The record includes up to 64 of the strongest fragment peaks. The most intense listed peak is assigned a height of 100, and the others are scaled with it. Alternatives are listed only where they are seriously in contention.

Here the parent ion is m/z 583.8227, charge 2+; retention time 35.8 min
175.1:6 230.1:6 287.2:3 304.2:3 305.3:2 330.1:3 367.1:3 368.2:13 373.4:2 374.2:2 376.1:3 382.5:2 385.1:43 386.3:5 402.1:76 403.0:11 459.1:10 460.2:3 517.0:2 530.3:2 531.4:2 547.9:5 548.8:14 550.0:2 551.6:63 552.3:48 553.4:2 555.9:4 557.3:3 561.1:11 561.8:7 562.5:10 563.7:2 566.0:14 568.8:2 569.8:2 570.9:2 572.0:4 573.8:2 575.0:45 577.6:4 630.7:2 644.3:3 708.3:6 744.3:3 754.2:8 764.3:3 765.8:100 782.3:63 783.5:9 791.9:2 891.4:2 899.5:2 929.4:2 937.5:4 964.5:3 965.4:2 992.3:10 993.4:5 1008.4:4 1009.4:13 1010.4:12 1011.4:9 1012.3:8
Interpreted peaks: 175.1 = y1+; 385.1 = y3+; 708.3 = y6+; 287.2 = b1+; 402.1 = b2+; 459.1 = b3+; 782.3 = b6+; 992.3 = b8+; 367.1 = y3-H2O+; 368.2 = y3-NH3+; 764.3 = b6-H2O+; 964.5 = a8+; 575.0 = precursor-H2O++; 386.3 = y3+ 13C; 403.0 = b2+ 13C; 460.2 = b3+ 13C; 783.5 = b6+ 13C; 993.4 = b8+ 13C
Sequences that fit:
1. (+229.16)-GDGPPEPLR - high, 95%
Elemental formula: C48[13C]4H84N13[15N]O16; Explained intensity: 44%; Cleavages seen: 5 of 8; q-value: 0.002; From protein: E3 ubiquitin-protein ligase TRIM35 (Trim35, Q8C006); Organism: Mus musculus

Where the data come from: Organisms in this study: Homo sapiens and Mus musculus. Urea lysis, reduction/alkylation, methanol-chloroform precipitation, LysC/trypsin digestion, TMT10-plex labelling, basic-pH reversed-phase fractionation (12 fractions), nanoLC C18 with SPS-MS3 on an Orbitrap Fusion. Sample details: material: hippocampus; tmt channels: Ubqln2 knockout and wild type littermates mixed; method: TMT10-plex SPS-MS3, Orbitrap Fusion; fraction: 6. The enzyme used for digestion was trypsin. Fragmentation was carried out by CID. Fragment m/z values are accurate only to about 0.5.